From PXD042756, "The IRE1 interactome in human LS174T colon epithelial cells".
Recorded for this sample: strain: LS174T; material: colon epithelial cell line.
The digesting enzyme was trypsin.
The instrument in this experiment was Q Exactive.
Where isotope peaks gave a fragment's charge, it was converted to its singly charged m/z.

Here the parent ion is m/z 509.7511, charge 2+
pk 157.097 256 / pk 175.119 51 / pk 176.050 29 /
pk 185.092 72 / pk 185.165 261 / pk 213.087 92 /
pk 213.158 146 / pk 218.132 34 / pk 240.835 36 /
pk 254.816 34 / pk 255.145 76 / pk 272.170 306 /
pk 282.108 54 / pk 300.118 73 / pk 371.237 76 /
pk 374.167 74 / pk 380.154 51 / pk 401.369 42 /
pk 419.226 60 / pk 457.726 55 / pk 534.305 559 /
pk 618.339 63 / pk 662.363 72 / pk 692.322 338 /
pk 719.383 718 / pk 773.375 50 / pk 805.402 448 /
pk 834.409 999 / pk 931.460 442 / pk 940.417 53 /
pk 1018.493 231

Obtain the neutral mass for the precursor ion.
Subtract 1.00728 from the m/z and multiply the result by 2: 1017.488 Da.

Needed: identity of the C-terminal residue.
Arginine (R)

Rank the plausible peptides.
SPDGQYVPR
Certainty: secure
Other contenders: none

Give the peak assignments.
{"175.119": "y1", "272.170": "y2", "371.237": "y3", "534.305": "y4", "662.363": "y5", "719.383": "y6", "834.409": "y7", "931.460": "y8", "185.092": "b2", "300.118": "b3", "255.145": "y2-NH3", "457.726": "y8-NH3(2+)", "282.108": "b3-H2O", "157.097": "a2", "1018.493": "precursor", "213.087": "int. PD"}

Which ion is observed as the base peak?
The peak at m/z 834.409 is y7: the last 7 residues (DGQYVPR), charge 1+.